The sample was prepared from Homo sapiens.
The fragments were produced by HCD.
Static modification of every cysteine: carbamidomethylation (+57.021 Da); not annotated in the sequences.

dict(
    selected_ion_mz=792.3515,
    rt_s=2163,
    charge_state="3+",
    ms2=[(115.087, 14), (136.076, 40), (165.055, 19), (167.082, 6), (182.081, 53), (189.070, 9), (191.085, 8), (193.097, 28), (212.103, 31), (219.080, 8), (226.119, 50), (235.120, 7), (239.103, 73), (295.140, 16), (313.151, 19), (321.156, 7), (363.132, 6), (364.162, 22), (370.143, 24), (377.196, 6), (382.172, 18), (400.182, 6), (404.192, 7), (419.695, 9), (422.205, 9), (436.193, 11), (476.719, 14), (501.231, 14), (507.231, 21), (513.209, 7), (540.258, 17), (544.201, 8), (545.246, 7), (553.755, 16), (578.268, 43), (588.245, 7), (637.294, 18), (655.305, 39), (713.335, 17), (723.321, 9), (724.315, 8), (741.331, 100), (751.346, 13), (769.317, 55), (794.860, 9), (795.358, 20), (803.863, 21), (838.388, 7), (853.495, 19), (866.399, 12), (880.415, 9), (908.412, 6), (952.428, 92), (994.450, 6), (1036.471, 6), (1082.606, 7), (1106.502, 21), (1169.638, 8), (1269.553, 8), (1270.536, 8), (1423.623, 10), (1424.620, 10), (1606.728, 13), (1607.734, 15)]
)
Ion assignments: immonium Y (136.076), y1 (182.081), int MG (189.070), int SM-CO (191.085), int NP (212.103), int SM (219.080), int QP (226.119), int PH (235.120), y2 (239.103), int SQP-H2O (295.140), int SQP (313.151), int SSMG (363.132), y3 (370.143), int PHAA (377.196), int PQSS (400.182), b8²⁺ (419.695), b4 (436.193), b9²⁺ (476.719), int PSTSQ (501.231), b5 (507.231), int PHAAY (540.258), y5 (544.201), b11-NH3²⁺ (545.246), b11²⁺ (553.755), b6 (578.268), int PQSSMG (588.245), a7 (713.335), b7-H2O (723.321), b7 (741.331), y7 (769.317), b16-H2O²⁺ (794.860), b16-NH3²⁺ (795.358), b16²⁺ (803.863), b8 (838.388), b9 (952.428), b20-H2O²⁺ (994.450), b11 (1106.502), y12 (1269.553), y14 (1423.623), y14 M+1 (1424.620), b16 (1606.728), b16 M+1 (1607.734)
First choice: SNPHAAYPNPGPSTSQPQSSMGY
Confidence: very high, 99%
Calculated mass: 2374.0284 Da
Precursor error: +1.8 ppm
Intensity explained: 76%
From protein: Cyclin-dependent kinase 8 (CDK8, P49336)
Position in protein: 425-447
Species: Homo sapiens
Measured neutral mass: 2374.033 Da